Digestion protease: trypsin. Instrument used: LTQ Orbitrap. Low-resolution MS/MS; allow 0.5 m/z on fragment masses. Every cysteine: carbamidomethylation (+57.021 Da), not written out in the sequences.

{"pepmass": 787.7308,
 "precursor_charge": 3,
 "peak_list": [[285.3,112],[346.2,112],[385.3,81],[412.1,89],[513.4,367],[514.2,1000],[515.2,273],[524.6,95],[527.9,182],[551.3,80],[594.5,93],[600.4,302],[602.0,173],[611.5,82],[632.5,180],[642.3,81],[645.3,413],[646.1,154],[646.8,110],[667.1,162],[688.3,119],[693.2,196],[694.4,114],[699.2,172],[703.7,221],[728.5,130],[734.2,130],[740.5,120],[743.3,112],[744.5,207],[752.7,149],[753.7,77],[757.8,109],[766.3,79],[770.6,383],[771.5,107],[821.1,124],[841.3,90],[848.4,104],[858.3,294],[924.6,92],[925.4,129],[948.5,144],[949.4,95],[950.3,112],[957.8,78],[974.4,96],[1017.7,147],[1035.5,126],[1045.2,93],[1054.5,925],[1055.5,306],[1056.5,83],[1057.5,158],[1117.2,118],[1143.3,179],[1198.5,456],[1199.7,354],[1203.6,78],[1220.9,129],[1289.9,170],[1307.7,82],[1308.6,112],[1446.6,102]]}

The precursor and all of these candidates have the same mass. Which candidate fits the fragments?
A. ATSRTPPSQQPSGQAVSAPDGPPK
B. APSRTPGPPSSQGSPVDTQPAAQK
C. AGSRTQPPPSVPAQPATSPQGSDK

B, which is APSRTPGPPSSQGSPVDTQPAAQK. b and y ions matched in the spectrum: 6 for A, 19 for B and 4 for C.

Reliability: 99%
Identified fragments: 514.2 -> y5, 1054.5 -> y10, 1198.5 -> y12, 645.3 -> b14-H2O 2+, 1055.5 -> y10 M+1, 858.3 -> y8, 515.2 -> y5 M+1, 527.9 -> y10 2+, 948.5 -> b10, 925.4 -> y19 2+, 1308.6 -> y13-H2O, 346.2 -> y3, 743.3 -> y7, 848.4 -> y17 2+, 949.4 -> b10 M+1, 841.3 -> y8-NH3, 412.1 -> b4, 642.3 -> y6, 1203.6 -> b13-NH3